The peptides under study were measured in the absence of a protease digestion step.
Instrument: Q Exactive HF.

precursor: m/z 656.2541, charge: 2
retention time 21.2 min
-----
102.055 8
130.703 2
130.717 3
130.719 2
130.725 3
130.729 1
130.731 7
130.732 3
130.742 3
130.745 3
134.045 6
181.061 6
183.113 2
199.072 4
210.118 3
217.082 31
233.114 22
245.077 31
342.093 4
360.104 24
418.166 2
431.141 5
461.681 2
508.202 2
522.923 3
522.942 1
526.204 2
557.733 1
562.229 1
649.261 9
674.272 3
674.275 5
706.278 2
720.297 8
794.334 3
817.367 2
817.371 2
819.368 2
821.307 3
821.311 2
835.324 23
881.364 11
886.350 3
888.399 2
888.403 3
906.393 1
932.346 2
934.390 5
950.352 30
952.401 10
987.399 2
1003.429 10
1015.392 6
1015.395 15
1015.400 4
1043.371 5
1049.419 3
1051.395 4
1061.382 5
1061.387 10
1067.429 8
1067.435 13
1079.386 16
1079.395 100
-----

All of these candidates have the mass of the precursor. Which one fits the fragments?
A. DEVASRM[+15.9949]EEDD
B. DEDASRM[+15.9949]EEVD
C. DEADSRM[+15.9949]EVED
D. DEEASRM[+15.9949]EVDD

Answer: B, DEDASRM[+15.9949]EEVD. Matches among the b and y ions: 4 for A, 13 for B, 10 for C and 5 for D.

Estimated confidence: 0.99
Peak identities:
imm(E)	102.055
y1+	134.045
a2+	217.082
y2+	233.114
b2+	245.077
b3-H2O+	342.093
b3+	360.104
b4+	431.141
int. RM[+15.9949]EE	562.229
b6+	674.275
y6+	794.334
y7-CH4SO+	817.367
b7+	821.311
y7+	881.364
b8-CH4SO+	886.350
y8-CH4SO+	888.403
b8-H2O+	932.346
y8-H2O+	934.390
b8+	950.352
y8+	952.401
y9-CH4SO+	1003.429
b9-CH4SO+	1015.395
y9-H2O+	1049.419
a9+	1051.395
b9-H2O+	1061.382
y9+	1067.429
b9+	1079.395